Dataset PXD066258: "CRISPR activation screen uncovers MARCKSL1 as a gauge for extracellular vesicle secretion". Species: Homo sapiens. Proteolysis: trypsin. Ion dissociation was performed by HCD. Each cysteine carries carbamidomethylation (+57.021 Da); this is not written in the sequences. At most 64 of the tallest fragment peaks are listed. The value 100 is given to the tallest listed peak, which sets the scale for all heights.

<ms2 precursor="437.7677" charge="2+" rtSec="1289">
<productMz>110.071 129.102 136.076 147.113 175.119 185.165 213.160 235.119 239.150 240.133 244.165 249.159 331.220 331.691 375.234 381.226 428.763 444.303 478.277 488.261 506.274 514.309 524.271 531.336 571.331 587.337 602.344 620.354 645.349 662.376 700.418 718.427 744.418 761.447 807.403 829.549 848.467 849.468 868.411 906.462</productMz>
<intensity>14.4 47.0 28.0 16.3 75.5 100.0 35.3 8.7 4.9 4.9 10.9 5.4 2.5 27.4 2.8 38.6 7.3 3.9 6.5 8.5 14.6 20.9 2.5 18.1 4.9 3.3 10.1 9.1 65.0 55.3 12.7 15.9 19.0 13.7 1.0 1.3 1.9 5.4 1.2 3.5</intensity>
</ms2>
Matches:
#1 LVMSIRR - 0.99
Elemental formula: C37H71N13O9S
Calculated mass: 873.5218 Da
Taxon: Homo sapiens
Observed mass: 873.521 Da
Order not shown by the fragments: none
Identified fragments: [(175.119, "y1"), (185.165, "a2"), (213.160, "b2"), (331.220, "y2"), (331.691, "y5(2+)"), (381.226, "y6(2+)"), (428.763, "parent-18(2+)"), (444.303, "y3"), (488.261, "int MSIR"), (514.309, "y4-17"), (531.336, "y4"), (645.349, "y5-17"), (662.376, "y5"), (700.418, "b6"), (744.418, "y6-17"), (761.447, "y6")]